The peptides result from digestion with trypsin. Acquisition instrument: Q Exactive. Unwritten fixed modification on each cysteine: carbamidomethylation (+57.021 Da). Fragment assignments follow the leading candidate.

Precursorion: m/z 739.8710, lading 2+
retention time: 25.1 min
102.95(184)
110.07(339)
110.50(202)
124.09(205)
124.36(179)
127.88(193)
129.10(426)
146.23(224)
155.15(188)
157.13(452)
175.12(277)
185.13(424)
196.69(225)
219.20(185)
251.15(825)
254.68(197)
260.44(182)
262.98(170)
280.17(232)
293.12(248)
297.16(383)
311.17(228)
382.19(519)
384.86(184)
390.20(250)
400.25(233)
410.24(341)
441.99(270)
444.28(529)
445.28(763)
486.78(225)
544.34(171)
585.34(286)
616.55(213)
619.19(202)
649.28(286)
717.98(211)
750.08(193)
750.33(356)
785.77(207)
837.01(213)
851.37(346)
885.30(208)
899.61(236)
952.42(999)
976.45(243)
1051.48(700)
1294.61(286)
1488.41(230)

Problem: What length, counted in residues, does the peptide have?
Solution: It contains 15 residues.

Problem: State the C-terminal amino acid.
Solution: Lysine, K.

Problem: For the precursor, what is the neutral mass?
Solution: A neutral mass of 1477.727 Da follows from (m/z − 1.00728) × 2.

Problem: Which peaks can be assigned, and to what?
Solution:
ion	m/z
y3 +NEK	390.20
y6 +SGD	649.28
y7 +T	750.33
y8 +T	851.37
y9 +T	952.42
y10 +V	1051.48
y13 +GSV	1294.61
b2 +IA	185.13
y1-18	129.10
b4-18	311.17
b5-18	410.24
a2	157.13

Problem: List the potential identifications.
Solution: IAGSVVTTTSGDNEK
Match confidence: 99%

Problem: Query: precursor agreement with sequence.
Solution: The theoretical value, m/z 739.8703, yields a relative error of +1.0 ppm.

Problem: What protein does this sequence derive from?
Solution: Kallikrein-15-like (LOC115589334, A0A671VXU5), residues 143 to 157.

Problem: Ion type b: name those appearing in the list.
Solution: b2.